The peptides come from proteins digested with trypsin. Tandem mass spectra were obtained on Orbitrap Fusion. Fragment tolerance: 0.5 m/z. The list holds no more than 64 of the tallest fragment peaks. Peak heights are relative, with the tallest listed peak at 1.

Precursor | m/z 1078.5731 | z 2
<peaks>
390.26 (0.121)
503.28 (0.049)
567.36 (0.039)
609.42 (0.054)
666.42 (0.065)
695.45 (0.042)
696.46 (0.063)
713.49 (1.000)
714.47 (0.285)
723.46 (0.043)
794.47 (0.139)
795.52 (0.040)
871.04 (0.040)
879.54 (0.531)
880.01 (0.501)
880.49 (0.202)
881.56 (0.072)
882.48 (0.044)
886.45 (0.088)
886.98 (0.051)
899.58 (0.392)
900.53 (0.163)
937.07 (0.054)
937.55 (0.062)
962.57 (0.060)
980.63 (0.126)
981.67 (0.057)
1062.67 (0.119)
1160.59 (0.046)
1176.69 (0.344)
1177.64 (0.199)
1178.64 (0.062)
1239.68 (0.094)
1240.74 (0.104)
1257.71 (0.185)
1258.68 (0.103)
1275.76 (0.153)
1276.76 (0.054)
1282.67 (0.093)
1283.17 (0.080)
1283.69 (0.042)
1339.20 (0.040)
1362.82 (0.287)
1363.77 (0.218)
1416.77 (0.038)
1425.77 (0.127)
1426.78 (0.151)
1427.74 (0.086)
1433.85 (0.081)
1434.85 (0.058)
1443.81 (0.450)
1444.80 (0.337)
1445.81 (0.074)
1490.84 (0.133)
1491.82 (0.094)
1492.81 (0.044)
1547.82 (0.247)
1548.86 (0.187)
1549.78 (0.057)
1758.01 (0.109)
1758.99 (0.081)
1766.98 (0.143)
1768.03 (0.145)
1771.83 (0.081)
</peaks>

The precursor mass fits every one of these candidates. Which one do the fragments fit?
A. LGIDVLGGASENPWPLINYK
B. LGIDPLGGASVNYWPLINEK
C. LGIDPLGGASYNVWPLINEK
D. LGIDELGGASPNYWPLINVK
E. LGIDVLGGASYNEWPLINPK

Option B: LGIDPLGGASVNYWPLINEK. For the b and y ions, the match counts are 3 for A, 23 for B, 20 for C, 3 for D and 4 for E.

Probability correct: 99%
Peak assignments: y3 at 390.26, y4 at 503.28, b6 at 609.42, b7 at 666.42, y6-NH3 at 696.46, y6 at 713.49, y6 13C at 714.47, b8 at 723.46, b9 at 794.47, b9 13C at 795.52, y16++ at 879.54, y7 at 899.58, y7 13C at 900.53, y17++ at 937.07, b11-H2O at 962.57, b11 at 980.63, b11 13C at 981.67, y8 at 1062.67, y9 at 1176.69, y9 13C at 1177.64, b13-H2O at 1239.68, b13-NH3 at 1240.74, b13 at 1257.71, y10 at 1275.76, y10 13C at 1276.76, y11 at 1362.82, y11 13C at 1363.77, y12-NH3 at 1416.77, b14-H2O at 1425.77, b14-NH3 at 1426.78, b14-NH3 13C at 1427.74, y12 at 1433.85, y12 13C at 1434.85, b14 at 1443.81, b14 13C at 1444.80, y13 at 1490.84, y13 13C at 1491.82, y14 at 1547.82, y14 13C at 1548.86, y16 at 1758.01, y16 13C at 1758.99, b17 at 1766.98, b17 13C at 1768.03